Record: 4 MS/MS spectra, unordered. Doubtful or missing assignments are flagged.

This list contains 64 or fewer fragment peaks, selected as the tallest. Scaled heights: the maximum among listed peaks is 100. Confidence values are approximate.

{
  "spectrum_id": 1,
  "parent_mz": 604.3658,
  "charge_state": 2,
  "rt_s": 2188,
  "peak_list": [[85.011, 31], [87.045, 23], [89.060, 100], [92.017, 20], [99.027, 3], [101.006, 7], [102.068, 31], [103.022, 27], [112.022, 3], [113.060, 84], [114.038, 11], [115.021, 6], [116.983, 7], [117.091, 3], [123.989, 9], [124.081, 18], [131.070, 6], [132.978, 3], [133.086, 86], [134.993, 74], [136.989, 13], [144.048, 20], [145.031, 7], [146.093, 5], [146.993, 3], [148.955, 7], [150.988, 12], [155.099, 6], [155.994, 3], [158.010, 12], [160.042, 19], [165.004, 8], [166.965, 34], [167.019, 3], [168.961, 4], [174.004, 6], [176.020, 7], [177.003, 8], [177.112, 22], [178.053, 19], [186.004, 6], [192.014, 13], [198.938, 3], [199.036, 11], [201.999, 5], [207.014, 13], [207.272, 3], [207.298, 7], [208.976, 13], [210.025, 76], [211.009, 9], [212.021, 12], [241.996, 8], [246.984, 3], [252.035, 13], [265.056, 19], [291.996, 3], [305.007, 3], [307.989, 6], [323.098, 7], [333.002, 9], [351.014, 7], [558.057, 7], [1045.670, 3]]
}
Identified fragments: no assignments
Top candidate: no reliable match
Neutral mass: 1206.717 Da

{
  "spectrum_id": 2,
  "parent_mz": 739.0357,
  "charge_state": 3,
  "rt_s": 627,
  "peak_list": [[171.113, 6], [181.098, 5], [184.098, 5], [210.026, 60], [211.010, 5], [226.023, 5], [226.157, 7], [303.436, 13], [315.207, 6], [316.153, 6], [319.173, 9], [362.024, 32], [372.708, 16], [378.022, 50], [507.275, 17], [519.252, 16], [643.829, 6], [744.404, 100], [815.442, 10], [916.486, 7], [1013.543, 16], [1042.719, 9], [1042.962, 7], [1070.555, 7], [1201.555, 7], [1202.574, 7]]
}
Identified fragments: no assignments
Top candidate: no confident match
Neutral mass: 2214.085 Da

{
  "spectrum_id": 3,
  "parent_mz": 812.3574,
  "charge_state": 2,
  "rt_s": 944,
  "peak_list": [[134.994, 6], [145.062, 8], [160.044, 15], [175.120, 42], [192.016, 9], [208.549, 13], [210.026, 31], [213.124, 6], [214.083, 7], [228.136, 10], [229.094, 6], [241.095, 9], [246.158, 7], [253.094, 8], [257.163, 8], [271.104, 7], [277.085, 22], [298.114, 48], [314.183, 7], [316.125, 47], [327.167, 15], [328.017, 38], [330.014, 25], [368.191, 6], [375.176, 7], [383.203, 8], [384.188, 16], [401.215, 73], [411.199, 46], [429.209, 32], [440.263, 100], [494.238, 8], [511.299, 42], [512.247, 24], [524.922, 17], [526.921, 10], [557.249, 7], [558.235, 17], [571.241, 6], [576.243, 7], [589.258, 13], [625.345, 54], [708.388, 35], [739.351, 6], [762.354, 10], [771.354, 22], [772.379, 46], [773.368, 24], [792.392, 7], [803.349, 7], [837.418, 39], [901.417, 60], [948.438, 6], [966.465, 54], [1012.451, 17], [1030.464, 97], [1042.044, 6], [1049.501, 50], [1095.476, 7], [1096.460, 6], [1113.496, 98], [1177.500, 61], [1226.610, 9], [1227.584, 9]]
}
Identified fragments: no assignments
Top candidate: none found
Neutral mass: 1622.700 Da

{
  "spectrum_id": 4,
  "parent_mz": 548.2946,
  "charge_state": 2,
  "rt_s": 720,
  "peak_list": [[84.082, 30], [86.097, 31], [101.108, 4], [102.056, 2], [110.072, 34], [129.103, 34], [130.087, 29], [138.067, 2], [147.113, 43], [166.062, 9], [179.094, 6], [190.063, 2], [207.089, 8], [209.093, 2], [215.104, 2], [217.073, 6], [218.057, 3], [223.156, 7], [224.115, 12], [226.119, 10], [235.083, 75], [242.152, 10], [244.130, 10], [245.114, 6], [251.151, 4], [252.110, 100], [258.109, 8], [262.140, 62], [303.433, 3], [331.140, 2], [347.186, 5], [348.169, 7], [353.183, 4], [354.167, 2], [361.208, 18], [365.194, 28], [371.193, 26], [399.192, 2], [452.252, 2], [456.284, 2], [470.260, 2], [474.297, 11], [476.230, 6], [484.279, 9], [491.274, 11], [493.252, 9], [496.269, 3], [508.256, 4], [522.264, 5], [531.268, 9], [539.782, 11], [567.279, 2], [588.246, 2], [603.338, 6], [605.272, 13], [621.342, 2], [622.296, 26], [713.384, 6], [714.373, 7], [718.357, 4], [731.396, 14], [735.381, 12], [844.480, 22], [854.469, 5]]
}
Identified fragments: 147.113 y1 +K; 347.186 y3 +AE; 603.338 y5 +KQ; 731.396 y6 +Q; 844.480 y7 +L; 491.274 y8^2 +H; 252.110 b2 +NH; 365.194 b3 +L; 493.252 b4 +Q; 621.342 b5 +K; 129.103 y1-H2O; 130.087 y1-NH3; 713.384 y6-H2O; 714.373 y6-NH3; 235.083 b2-NH3; 348.169 b3-NH3; 476.230 b4-NH3; 224.115 a2; 539.782 parent-NH3^2; 251.151 internal-HL; 84.082 immonium K-NH3; 86.097 immonium L/I; 102.056 immonium E; 110.072 immonium H
Top candidate: NHLQKQAEK (85%) / something else (15%)
Modifications: none | Formula: C46H78N16O15 | Backbone bonds with an ion: 7 of 8 | Neutral mass: 1094.575 Da

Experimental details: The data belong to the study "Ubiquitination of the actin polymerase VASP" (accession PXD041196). In terms of species, the sample is from Homo sapiens. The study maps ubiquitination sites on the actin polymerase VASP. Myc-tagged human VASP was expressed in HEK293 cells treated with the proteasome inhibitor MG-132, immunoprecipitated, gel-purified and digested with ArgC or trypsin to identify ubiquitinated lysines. Experimental condition: strain: HEK293; material: immunoprecipitated Myc-VASP gel band; genotype: overexpression of Myc-tagged human VASP; treatment: MG-132; dose: 10 µM; time: 1 h; extract: Myc immunoprecipitation. Digestion enzyme: trypsin. Note that the data were acquired on Q Exactive HF with HCD fragmentation.